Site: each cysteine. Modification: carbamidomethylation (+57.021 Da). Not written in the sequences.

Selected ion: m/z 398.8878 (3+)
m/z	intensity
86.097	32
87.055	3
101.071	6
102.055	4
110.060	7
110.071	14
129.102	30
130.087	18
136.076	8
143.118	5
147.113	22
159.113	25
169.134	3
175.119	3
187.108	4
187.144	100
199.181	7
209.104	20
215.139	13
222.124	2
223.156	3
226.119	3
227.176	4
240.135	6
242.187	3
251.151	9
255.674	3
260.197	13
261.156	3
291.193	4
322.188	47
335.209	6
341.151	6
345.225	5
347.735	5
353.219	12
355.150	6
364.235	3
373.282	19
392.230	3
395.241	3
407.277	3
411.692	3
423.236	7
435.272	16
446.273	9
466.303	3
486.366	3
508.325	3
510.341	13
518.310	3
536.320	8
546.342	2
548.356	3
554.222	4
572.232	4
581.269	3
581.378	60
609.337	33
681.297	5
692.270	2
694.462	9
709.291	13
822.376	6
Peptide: not identified
Observed mass: 1193.642 Da

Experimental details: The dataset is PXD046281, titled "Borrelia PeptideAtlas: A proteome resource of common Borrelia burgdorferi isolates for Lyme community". Organism of origin: Borreliella burgdorferi. Conditions of this sample: run type: fraction series; strain: B31-5A4; extract: total proteome, high pH reversed-phase fractionation; fraction: fraction 1.